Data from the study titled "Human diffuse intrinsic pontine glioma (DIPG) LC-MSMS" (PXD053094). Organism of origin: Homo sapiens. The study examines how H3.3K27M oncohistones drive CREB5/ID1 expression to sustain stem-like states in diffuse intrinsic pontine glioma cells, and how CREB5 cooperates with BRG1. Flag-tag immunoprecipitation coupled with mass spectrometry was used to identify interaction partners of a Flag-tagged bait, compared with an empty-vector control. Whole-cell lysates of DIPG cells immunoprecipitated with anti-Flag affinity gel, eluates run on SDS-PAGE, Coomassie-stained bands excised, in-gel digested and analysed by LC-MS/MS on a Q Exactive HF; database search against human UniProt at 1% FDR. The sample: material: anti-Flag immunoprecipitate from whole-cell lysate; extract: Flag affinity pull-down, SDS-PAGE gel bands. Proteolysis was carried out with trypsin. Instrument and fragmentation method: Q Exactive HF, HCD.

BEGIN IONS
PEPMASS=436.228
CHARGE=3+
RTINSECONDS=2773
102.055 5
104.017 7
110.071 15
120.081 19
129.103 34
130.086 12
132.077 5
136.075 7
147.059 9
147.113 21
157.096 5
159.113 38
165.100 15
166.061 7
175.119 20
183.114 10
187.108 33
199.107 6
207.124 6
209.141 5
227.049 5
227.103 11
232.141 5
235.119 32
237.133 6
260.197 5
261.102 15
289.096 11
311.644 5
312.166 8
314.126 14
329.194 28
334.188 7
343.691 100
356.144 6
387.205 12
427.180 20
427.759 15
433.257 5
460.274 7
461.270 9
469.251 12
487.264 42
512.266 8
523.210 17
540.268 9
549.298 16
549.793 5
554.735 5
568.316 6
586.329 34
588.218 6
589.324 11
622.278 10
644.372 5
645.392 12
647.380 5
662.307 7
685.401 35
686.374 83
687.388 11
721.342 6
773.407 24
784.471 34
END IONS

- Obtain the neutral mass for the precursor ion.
  Take the m/z, subtract 1.00728, multiply what remains by 3, and you get 1305.662 Da.

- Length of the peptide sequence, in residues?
  12 residues long.

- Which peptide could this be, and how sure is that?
  NC[Propionamide]PHVVVGTPGR
Confidence: 99%
Could also be: none in contention

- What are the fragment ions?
  487.264	y_5
685.401	y_7
586.329	y_6
784.471	y_8
329.194	y_3
175.119	y_1
523.210	b_4
110.071	immonium H
261.102	a_2
165.100	y_3 2+
469.251	y_5-H2O
289.096	b_2
622.278	b_5
461.270	y_9 2+
312.166	y_3-NH3
334.188	int. PHV
721.342	b_6
568.316	y_6-H2O
232.141	y_2
311.644	b_5 2+
433.257	int. PHVV